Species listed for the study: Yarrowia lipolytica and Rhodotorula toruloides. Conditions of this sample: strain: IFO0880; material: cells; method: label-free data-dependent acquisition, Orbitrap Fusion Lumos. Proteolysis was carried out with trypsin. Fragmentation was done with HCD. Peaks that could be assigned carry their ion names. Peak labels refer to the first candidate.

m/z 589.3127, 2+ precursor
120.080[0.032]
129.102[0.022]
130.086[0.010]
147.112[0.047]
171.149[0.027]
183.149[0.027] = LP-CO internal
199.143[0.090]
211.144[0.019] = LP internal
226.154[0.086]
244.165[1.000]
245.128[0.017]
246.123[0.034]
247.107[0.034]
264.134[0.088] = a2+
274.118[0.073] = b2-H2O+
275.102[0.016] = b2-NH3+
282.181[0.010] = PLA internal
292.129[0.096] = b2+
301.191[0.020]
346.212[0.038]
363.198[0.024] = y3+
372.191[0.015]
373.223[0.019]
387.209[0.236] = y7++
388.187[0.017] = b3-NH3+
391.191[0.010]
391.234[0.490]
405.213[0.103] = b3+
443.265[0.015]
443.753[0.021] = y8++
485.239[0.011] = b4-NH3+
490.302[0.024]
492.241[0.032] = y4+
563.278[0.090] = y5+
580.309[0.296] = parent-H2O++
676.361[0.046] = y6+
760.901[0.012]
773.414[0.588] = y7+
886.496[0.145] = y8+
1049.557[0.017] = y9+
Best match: QYLPLAESTR (confidence 99%)
Molecular formula: C52H84N14O17; Calculated mass: 1176.6139 Da; Explained intensity: 49%; Bond coverage: 7 of 9; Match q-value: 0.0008; Protein: Phosphoribosylformylglycinamidine synthase (FGENESH: predicted gene_6.483, A0A0K3CGM3); Location: 670-679; Neutral mass: 1176.611 Da